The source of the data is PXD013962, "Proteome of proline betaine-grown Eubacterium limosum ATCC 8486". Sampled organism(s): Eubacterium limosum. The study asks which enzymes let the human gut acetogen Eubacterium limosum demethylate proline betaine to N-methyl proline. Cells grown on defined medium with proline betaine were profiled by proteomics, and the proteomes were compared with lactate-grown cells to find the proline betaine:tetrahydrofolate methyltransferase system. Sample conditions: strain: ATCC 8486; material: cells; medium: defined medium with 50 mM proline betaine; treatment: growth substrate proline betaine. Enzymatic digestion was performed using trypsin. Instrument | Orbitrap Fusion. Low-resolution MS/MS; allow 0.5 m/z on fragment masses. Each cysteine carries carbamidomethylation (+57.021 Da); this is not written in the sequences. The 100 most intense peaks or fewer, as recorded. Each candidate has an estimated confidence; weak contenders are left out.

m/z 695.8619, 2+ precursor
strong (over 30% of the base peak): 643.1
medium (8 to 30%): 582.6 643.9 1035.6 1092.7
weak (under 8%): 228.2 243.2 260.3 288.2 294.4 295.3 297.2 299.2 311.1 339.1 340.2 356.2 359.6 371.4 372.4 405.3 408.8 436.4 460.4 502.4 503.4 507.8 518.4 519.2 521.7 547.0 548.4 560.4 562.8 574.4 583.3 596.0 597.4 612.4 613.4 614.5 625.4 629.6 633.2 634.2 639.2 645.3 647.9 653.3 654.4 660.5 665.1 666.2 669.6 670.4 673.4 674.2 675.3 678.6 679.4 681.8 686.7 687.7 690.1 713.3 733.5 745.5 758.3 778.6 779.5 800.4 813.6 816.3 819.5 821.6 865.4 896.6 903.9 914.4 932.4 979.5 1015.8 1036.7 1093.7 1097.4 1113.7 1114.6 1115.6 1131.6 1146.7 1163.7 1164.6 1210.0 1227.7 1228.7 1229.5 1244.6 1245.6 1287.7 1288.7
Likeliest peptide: LNAGPCGFNTVIK
Confidence: 99%
Modifications: only the fixed ones
Precursor mass error: +1.3 ppm
Matched intensity: 23%
Bond coverage: 5 of 12
Species: Eubacterium limosum
Observed mass: 1389.709 Da
Order taken from the database: L1-N2, P5-C6, G7-F8, N9-K13
Fragment matches:
- y11++, 582.6
- y10+, 1092.7
- y9+, 1035.6
- y9++, 518.4
- y7+, 778.6
- y10++, 547.0
- y9+ isotope, 1036.7
- y5+, 574.4
- y11+, 1163.7
- y10+ isotope, 1093.7
- y7+ isotope, 779.5
- y11+ isotope, 1164.6